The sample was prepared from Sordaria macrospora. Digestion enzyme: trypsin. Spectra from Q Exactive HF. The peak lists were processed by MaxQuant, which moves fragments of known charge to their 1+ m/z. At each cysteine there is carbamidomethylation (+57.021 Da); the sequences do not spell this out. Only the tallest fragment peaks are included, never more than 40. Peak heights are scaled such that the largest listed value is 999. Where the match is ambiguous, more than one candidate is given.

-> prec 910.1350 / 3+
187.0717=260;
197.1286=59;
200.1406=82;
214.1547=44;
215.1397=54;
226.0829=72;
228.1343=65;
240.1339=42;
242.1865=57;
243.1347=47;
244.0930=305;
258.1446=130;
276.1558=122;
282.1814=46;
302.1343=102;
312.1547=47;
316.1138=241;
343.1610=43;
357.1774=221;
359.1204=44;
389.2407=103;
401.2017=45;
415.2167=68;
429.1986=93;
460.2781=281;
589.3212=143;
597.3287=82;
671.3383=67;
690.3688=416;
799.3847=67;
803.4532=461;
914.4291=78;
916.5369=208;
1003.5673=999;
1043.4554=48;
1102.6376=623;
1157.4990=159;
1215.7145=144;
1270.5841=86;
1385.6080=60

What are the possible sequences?
GEELKNQDENIDQLVSILTEALEK
Estimated confidence: 99%

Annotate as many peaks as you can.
[(187.07, "b2+"), (197.13, "int(LT-H2O)"), (200.14, "int(NI-CO)"), (215.14, "int(LT)"), (228.13, "int(NI)"), (242.19, "int(LK)"), (243.13, "int(EL)"), (244.09, "int(QD)"), (258.14, "y2-H2O+"), (276.16, "y2+"), (302.13, "int(TEA)"), (316.11, "b3+"), (343.16, "int(NID)"), (357.18, "int(ENI)"), (359.12, "int(DEN)"), (389.24, "y3+"), (401.20, "a4+"), (415.22, "int(LTEA)"), (429.20, "b4+"), (460.28, "y4+"), (589.32, "y5+"), (671.34, "b6+"), (690.37, "y6+"), (803.45, "y7+"), (914.43, "b8+"), (916.54, "y8+"), (1003.57, "y9+"), (1043.46, "b9+"), (1102.64, "y10+"), (1157.50, "b10+"), (1215.71, "y11+"), (1270.58, "b11+"), (1385.61, "b12+")]

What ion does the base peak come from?
The signal at m/z 1003.5673 is annotated y9+: the last 9 residues (SILTEALEK), charge 1+.